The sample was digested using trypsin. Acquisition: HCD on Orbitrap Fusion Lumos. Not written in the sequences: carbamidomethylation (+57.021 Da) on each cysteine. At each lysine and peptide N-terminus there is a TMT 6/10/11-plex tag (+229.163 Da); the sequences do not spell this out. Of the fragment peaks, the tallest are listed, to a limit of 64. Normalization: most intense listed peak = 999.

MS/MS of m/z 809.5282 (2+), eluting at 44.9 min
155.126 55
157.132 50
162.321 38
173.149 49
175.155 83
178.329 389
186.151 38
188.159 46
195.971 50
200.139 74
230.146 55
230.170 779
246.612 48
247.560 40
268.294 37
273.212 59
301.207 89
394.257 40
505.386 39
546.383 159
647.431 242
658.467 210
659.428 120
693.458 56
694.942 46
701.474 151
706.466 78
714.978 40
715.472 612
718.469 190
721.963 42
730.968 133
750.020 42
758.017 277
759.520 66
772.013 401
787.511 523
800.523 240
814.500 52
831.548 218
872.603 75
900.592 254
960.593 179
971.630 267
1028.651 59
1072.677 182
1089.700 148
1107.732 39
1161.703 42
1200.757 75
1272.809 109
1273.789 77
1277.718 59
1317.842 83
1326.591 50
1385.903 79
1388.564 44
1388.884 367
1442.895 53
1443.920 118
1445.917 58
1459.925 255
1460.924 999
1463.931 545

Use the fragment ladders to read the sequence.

Precursor neutral mass is 1617.042 Da (m/z 809.5282, charge state 2+).

y series | from C-terminus | start H2O + H+ (19.018):
y? 546.383: +527.365 = a gap, not read here
y? 647.431: +101.048 = T
y? 718.469: +71.038 = A
y? 831.548: +113.079 = L/I
y? 960.593: +129.045 = E
y? 1317.842: +357.249 = K(+229.16)
End of the y ladder to MH+: 300.21 = A with the terminal +229.16

b series read N-terminus first; origin at a proton (1.007):
b1 301.207: +300.200 = A with the terminal +229.16
b2 658.467: +357.260 = K(+229.16)
b3 787.511: +129.044 = E
b4 900.592: +113.081 = L/I
b5 971.630: +71.038 = A
b6 1072.677: +101.047 = T
Gap between the last b ion and the whole peptide (MH+, less water): 527.36 = a gap, not read here

Partial sequence: AKELAT{527.365}. Mass does not tell L from I, so L stands for either.

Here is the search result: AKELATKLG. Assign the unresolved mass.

527.365: K(tmt)LG, 527.363 by calculation
Peptide mass: 1617.043 Da (calculated).

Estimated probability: 0.99
Fragment annotation: 546.383 [y3+ +KLG] | 647.431 [y4+ +T] | 718.469 [y5+ +A] | 831.548 [y6+ +L] | 960.593 [y7+ +E] | 1317.842 [y8+ +K] | 659.428 [y8++] | 301.207 [b1+ +A] | 658.467 [b2+ +K] | 787.511 [b3+ +E] | 900.592 [b4+ +L] | 971.630 [b5+ +A] | 1072.677 [b6+ +T] | 715.472 [b7++ +K] | 772.013 [b8++ +L] | 706.466 [b7-H2O++] | 273.212 [a1+] | 759.520 [a3+] | 872.603 [a4+] | 800.523 [precursor-H2O++] | 230.170 [tag ion]